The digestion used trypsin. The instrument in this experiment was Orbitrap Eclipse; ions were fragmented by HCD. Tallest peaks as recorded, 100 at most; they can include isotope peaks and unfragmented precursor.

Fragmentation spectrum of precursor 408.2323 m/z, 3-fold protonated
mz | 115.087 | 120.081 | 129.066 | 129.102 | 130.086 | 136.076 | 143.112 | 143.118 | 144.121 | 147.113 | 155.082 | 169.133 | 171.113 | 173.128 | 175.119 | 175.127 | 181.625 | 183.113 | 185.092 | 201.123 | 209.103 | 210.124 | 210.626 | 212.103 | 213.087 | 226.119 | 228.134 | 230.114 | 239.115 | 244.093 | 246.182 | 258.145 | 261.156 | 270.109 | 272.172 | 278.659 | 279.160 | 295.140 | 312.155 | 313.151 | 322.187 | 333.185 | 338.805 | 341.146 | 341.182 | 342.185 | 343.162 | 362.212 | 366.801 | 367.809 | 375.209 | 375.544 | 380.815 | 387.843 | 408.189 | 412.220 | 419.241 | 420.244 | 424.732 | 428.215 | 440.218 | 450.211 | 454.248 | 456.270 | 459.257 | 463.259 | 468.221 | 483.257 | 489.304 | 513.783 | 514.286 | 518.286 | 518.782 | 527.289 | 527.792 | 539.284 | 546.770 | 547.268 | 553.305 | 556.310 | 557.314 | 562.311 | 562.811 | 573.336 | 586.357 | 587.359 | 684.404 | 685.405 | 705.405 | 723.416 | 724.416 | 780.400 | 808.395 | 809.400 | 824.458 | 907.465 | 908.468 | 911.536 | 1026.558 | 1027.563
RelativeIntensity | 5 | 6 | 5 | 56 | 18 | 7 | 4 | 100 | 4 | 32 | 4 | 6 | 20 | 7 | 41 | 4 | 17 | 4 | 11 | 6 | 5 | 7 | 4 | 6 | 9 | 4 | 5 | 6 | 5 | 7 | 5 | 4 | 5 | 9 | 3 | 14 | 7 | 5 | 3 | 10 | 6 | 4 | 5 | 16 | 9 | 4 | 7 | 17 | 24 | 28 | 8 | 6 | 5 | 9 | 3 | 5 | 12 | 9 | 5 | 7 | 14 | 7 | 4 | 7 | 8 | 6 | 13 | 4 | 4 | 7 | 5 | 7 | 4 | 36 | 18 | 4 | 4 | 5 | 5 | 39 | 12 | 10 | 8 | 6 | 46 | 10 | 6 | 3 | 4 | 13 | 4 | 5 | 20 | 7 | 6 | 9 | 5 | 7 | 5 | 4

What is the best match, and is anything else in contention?
1. VPDGAVKPPTNK [confident, 99%]

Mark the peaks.
129.102 [y1-H2O], 556.310 [y5], 147.113 [y1], 130.086 [y1-NH3], 341.146 [internal-PDGA], 278.659 [y5²⁺], 440.218 [b5], 557.314 [y5 M+1], 313.151 [internal-PTN], 562.311 [y11²⁺], 270.109 [internal-PDG], 375.209 [y11³⁺], 459.257 [y4], 562.811 [y11²⁺ M+1], 513.783 [y10²⁺], 279.160 [y5²⁺ M+1], 343.162 [internal-DGAV], 244.093 [internal-DGA], 456.270 [y9²⁺], 911.536 [y9], 684.404 [y6], 375.544 [y11³⁺ M+1], 169.133 [a2], 295.140 [internal-PTN-H2O], 412.220 [a5], 261.156 [y2], 514.286 [y10²⁺ M+1], 553.305 [y11-H2O²⁺], 228.134 [internal-GAV], 1026.558 [y10], 1027.563 [y10 M+1], 539.284 [b6], 685.405 [y6 M+1], 312.155 [b3]